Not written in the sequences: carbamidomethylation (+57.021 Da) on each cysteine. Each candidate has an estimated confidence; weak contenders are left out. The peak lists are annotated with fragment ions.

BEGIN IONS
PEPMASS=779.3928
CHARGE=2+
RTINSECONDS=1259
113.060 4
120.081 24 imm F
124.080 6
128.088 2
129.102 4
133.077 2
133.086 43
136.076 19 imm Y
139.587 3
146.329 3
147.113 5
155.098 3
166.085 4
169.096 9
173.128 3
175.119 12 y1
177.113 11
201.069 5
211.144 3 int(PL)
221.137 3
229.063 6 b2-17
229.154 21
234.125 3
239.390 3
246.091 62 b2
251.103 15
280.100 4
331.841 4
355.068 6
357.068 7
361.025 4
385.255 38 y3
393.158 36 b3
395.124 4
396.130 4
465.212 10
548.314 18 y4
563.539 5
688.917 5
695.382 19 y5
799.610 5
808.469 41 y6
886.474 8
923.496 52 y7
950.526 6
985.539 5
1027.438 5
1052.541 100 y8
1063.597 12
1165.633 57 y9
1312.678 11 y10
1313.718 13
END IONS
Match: MNFLEDLFYPLR [99%]
Modifications: none
Chemical formula: C74H108N16O19S
Error: +0.8 ppm
Precursor neutral mass: 1556.771 Da
Order not shown by the fragments: M1-N2, P10-L11

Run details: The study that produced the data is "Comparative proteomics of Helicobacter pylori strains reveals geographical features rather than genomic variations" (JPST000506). The sample: organism: Helicobacter pylori. Protease for the digest: trypsin.